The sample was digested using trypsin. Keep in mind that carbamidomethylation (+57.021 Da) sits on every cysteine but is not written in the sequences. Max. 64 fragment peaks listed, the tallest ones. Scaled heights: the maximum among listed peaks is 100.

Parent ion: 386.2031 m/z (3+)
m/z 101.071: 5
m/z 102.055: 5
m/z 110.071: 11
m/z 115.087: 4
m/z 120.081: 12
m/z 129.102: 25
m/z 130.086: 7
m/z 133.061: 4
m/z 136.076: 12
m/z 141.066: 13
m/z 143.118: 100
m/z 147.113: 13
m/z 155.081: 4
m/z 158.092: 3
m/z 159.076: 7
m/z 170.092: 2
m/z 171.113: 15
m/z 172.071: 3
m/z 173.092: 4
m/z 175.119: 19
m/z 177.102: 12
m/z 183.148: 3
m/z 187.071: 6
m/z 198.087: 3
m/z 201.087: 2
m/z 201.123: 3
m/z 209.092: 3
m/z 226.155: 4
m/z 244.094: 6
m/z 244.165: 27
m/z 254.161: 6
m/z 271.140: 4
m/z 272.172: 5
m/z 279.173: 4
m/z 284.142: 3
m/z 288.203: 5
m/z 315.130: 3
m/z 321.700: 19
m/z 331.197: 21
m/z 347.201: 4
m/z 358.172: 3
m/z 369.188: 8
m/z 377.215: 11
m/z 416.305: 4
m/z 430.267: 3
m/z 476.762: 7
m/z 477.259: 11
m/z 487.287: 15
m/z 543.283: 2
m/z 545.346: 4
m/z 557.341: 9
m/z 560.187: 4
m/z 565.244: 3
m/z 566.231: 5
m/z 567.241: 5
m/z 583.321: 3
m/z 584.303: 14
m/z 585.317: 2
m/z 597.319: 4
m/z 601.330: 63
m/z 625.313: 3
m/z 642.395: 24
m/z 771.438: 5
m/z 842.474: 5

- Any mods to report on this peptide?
  No modifications to list.

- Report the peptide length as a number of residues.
  Number of residues: 10.

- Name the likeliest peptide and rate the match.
    ADQAEPEKLR: 99%

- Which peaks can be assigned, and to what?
  101.071 = imm Q; 102.055 = imm E; 158.092 = y1-NH3; 159.076 = a2; 175.119 = y1; 187.071 = b2; 288.203 = y2; 315.130 = b3; 321.700 = y5^2+; 377.215 = y6-H2O^2+; 476.762 = y8-H2O^2+; 477.259 = y8-NH3^2+; 543.283 = y9^2+; 545.346 = y4; 642.395 = y5; 771.438 = y6; 842.474 = y7

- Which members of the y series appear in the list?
  y1, y2, y4, y5, y6, y7 and y9.

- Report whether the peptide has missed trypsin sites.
  It contains 1, located after K8.

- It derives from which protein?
  Proton-coupled zinc antiporter SLC30A1 (Slc30a1, Q60738), residues 199 to 208.

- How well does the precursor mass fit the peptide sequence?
  The calculated m/z is 386.2034, so the error is -0.8 ppm.